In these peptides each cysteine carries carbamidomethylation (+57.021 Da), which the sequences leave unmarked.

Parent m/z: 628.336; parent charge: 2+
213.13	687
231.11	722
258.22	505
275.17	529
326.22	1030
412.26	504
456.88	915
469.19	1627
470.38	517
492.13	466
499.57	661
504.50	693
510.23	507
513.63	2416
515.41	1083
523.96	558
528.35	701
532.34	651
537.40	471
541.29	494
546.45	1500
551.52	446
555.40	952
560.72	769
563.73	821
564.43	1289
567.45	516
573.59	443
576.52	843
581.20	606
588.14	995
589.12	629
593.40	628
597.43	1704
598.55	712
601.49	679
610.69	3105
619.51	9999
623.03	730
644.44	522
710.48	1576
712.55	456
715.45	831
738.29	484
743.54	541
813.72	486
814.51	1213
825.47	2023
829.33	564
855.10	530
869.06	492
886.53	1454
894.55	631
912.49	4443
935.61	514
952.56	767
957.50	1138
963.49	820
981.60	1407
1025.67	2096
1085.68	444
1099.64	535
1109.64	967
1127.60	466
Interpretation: ETLSDLKGHQK - 99%
PTMs: none
Chemical formula: C53H90N16O19
Calculated monoisotopic mass: 1254.6568 Da
Intensity explained: 56%
Bond coverage: 9 of 10
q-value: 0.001
Observed mass: 1254.657 Da
Assignments:
275.17: y2
412.26: y3
469.19: y4
597.43: y5
710.48: y6
825.47: y7
912.49: y8
456.88: y8++
1025.67: y9
513.63: y9++
231.11: b2
981.60: b9
1109.64: b10
258.22: y2-NH3
894.55: y8-H2O
213.13: b2-H2O
326.22: b3-H2O
528.35: b5-H2O
963.49: b9-H2O
546.45: b5 or b10-H2O++
619.51: precursor-H2O++
470.38: y4 isotope
598.55: y5 isotope

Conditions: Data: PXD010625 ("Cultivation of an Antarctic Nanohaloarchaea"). The sample: run type: fraction series; organism: Candidatus Nanohaloarchaeum antarcticus with Halorubrum lacusprofundi (enrichment co-culture); material: cells (whole cell protein extract); extract: SDS-PAGE gel slice, in-gel trypsin digest; fraction: gel slice 52-95 kDa. The proteins were cleaved with trypsin. Spectrometer: Orbitrap Fusion Lumos. Fragment m/z values are accurate only to about 0.5.